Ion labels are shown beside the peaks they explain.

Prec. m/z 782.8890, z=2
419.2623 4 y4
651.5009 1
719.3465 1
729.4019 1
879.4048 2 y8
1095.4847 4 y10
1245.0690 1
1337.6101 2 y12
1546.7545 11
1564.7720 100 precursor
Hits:
#1 KVELSESEEDKGSK | high, 90%
Error: +0.4 ppm; Matched intensity: 88%; Residues whose order the peaks leave open: K1-V2, E3-L4, S5-E6, S7-D10, K11-K14

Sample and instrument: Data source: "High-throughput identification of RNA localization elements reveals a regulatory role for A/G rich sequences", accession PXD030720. The origin of the sample is Mus musculus. Conditions of this sample: material: RNA pull-down eluate from differentiated neuronal cell lysate; extract: desthiobiotinylated RNA affinity purification. The protease used was trypsin. Instrument = Q Exactive HF. Fragment m/z values are singly charged equivalents where a charge could be assigned, and as recorded otherwise.